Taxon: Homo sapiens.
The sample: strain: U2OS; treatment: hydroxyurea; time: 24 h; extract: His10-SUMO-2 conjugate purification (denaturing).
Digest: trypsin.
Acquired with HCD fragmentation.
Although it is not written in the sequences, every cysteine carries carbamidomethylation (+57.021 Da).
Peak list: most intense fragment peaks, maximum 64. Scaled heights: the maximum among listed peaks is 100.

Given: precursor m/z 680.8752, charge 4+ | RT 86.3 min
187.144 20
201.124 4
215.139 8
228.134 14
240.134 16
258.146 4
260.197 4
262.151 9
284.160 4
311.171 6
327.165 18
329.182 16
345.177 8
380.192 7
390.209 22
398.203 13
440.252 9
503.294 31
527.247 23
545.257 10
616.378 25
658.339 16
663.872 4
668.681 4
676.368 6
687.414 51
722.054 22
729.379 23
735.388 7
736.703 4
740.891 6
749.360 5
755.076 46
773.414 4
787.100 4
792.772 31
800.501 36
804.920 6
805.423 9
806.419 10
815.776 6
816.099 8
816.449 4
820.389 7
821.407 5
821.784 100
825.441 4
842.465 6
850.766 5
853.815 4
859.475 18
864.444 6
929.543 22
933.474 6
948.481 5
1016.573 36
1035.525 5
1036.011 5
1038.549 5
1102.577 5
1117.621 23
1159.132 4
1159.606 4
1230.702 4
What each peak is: y2 at 260.197; y11(2+) at 676.368; y12(2+) at 740.891; y14(2+) at 804.920; y19(3+) at 722.054; y20(3+) at 755.076; y21(3+) at 792.772; y22(3+) at 821.784; y23(3+) at 859.475; b2 at 258.146; b3 at 345.177; b2-H2O at 240.134; b3-H2O at 327.165; b4-H2O at 440.252; y14(2+) isotope at 805.423
Candidate: (+43.01)-TISLVIRGTQGAEEVLRAHEEQLK (confidence 0.90)
Monoisotopic mass: 2719.4617 Da
Matched intensity: 35%
Protein match: Plectin (PLEC, Q15149)
Taxon: Homo sapiens
Order not shown by the fragments: I6-Q10, G11-A12, E14-Q22, L23-K24